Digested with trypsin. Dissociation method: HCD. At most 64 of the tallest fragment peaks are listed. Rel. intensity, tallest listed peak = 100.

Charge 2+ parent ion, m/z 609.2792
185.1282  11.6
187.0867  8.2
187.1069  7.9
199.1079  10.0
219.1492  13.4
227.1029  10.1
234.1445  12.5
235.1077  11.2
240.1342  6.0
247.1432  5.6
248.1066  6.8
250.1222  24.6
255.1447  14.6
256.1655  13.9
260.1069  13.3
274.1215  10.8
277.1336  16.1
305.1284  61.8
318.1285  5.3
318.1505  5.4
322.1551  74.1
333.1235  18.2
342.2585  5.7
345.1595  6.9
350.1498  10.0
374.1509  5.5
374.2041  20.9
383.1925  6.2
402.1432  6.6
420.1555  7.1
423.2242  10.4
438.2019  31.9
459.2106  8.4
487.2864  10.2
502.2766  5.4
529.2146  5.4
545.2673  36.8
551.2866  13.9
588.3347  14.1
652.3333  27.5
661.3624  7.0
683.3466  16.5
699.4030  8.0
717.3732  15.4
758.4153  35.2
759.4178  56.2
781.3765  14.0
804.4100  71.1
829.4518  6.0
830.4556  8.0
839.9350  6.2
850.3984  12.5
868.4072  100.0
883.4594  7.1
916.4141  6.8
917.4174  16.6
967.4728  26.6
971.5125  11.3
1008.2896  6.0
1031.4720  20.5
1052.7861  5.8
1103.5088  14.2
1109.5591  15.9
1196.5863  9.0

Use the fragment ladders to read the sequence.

The precursor at m/z 609.2792 with charge 2+ has a neutral mass of 1216.544 Da.

Beginning at water plus a proton (19.018), read the y ions from the C-terminus:
y2 234.1445: +215.1267 = maybe K + S; order not shown
y4 438.2019: +204.0574 = maybe C + T, or G + M(+15.99); order not shown
y5 551.2866: +113.0847 = L/I
y6 652.3333: +101.0467 = T
y7 781.3765: +129.0432 = E
y8 868.4072: +87.0307 = S
y9 1031.4720: +163.0648 = Y
How far from the last y ion to MH+? 186.08 = W

Combined: WYSETL<gap 204.0574><gap 215.1267>. These steps give only the mass of each gap. Read L as L or I.

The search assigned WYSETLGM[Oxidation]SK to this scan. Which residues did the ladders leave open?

Gap 204.0574 -> GM[Oxidation] (204.057)
Gap 215.1267 -> SK (215.127)
Peptide mass: 1216.543 Da (calculated).

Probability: 99%
Ion assignments: 234.1445 y2, 438.2019 y4, 551.2866 y5, 652.3333 y6, 781.3765 y7, 868.4072 y8, 1031.4720 y9, 350.1498 b2, 374.2041 y4-CH4SO, 487.2864 y5-CH4SO, 588.3347 y6-CH4SO, 717.3732 y7-CH4SO, 804.4100 y8-CH4SO, 850.3984 y8-H2O, 967.4728 y9-CH4SO, 322.1551 a2, 318.1285 internal SET, 318.1505 internal LGM[Oxidation]